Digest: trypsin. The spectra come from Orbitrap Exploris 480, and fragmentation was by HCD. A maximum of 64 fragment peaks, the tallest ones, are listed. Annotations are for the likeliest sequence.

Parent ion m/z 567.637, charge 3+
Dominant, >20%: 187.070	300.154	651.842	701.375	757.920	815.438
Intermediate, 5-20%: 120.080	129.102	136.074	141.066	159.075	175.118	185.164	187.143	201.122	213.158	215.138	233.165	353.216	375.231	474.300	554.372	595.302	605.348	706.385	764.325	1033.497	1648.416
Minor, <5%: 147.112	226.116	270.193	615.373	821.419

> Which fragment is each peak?
m/z 175.118: y1
m/z 375.231: y3
m/z 474.300: y4
m/z 605.348: y5
m/z 706.385: y6
m/z 821.419: y7
m/z 1033.497: y9
m/z 595.302: y10^2
m/z 651.842: y11^2
m/z 701.375: y12^2
m/z 757.920: y13^2
m/z 815.438: y14^2
m/z 187.070: b2
m/z 300.154: b3
m/z 270.193: y2-18
m/z 159.075: a2
m/z 185.164: internal LV-28
m/z 201.122: internal SL
m/z 213.158: internal LV

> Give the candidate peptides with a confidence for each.
ADLVLRPDDTMVSLR [99%]

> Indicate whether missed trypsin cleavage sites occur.
None present.